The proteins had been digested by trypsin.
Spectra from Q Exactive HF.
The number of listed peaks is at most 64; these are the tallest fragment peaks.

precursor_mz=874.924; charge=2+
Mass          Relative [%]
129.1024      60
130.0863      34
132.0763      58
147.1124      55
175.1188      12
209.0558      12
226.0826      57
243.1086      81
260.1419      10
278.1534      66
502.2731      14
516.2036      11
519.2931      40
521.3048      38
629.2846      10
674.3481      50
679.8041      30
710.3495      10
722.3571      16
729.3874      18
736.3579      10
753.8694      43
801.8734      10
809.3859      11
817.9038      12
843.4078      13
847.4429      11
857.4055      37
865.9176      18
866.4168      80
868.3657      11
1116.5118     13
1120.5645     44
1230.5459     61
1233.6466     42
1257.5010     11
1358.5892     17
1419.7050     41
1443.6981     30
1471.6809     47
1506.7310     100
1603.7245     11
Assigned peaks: 147.1124 y1; 278.1534 y2; 519.2931 y4; 847.4429 y7; 1120.5645 y9; 1233.6466 y10; 1419.7050 y12; 710.3495 y12++; 1506.7310 y13; 753.8694 y13++; 817.9038 y14++; 243.1086 b2; 516.2036 b5; 629.2846 b6; 1230.5459 b11; 1358.5892 b12; 679.8041 b12++; 1471.6809 b13; 736.3579 b13++; 801.8734 b14++; 129.1024 y1-H2O; 130.0863 y1-NH3; 260.1419 y2-H2O; 502.2731 y4-NH3; 809.3859 y14-NH3++; 226.0826 b2-NH3; 1443.6981 a13; 865.9176 p-H2O++; 866.4168 p-NH3++
Potential peptides:
1) NQSGEIC[+57.0215]IRGDQIMK - 0.99
Modifications: carbamidomethylation on C7
Chemical formula: C70H121N23O25S2
Explained intensity: 78%
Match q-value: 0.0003
Order not shown by the fragments: G4-E5, C7-I8, R9-D11